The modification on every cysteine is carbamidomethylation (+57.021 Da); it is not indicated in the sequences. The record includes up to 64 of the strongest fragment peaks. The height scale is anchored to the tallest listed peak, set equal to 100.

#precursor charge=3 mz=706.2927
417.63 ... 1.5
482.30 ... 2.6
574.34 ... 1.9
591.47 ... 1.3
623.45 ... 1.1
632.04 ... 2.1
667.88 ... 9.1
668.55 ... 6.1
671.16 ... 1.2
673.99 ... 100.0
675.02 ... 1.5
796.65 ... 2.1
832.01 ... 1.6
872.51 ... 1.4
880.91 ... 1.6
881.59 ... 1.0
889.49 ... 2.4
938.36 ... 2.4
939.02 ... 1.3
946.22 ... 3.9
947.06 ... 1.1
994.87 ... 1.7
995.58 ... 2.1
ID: KLDAAEEDS[+79.9663]DENESSKGGR, leaning, 65%; else KLDAAEEDSDENESS[+79.9663]KGGR, doubtful, 20%; else KLDAAEEDSDENES[+79.9663]SKGGR, doubtful, 15%
Positional isomers that this scan does not fully resolve.
Measured neutral mass: 2115.856 Da
What each peak is (top candidate):
417.63 ... 1.5 "unknown"
482.30 ... 2.6 "unknown"
574.34 ... 1.9 "unknown"
591.47 ... 1.3 "unknown"
623.45 ... 1.1 "unknown"
632.04 ... 2.1 "y12-H3PO4++"
667.88 ... 9.1 "unknown"
668.55 ... 6.1 "unknown"
671.16 ... 1.2 "unknown"
673.99 ... 100.0 "p-H3PO4+++"
675.02 ... 1.5 "unknown"
796.65 ... 2.1 "y15-H3PO4++"
832.01 ... 1.6 "unknown"
872.51 ... 1.4 "unknown"
880.91 ... 1.6 "unknown"
881.59 ... 1.0 "unknown"
889.49 ... 2.4 "y17-H3PO4++"
938.36 ... 2.4 "y17++"
939.02 ... 1.3 "unknown"
946.22 ... 3.9 "y18-H3PO4++"
947.06 ... 1.1 "unknown"
994.87 ... 1.7 "unknown"
995.58 ... 2.1 "unknown"

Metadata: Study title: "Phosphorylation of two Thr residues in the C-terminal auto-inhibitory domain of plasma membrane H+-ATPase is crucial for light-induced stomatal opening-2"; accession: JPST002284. Sample origin: Arabidopsis thaliana. The sample: material: guard cell protoplasts; extract: phosphopeptide enrichment (HAMMOC titania). Digest: trypsin. Acquired on LTQ Orbitrap. Fragments were measured at unit resolution, so match them within 0.5 m/z.